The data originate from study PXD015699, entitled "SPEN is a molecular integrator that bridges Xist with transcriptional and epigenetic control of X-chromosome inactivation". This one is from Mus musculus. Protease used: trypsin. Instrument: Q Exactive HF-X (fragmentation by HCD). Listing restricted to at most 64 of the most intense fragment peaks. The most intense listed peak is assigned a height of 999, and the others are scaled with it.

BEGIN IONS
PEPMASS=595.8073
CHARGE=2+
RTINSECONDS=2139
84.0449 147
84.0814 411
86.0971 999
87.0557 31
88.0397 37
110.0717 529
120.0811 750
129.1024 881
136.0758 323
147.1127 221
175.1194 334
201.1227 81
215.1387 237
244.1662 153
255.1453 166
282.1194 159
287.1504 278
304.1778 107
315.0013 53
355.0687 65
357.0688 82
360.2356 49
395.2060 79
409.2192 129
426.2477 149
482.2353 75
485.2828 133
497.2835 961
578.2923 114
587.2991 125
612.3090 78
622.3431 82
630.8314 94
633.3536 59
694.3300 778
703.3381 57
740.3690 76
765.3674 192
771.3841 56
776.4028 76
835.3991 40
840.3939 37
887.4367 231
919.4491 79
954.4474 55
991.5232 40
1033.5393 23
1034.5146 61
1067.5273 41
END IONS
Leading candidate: FRFQDAPGPR [0.99]
PTMs: none | Formula: C54H79N17O14 | Mass error: +0.7 ppm | Share of listed intensity explained: 46% | Bonds covered: 7 of 9 | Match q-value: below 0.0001
Fragment matches: immonium Q-17 at 84.04, immonium D at 88.04, immonium F at 120.08, y1 at 175.12, y2-17 at 255.15, b2-17 at 287.15, b2 at 304.18, y4-17 at 409.22, y4 at 426.25, y5 at 497.28, prec-17(2+) at 587.30, y6 at 612.31, b5 at 694.33, y7 at 740.37, b6 at 765.37, y8 at 887.44, b8 at 919.45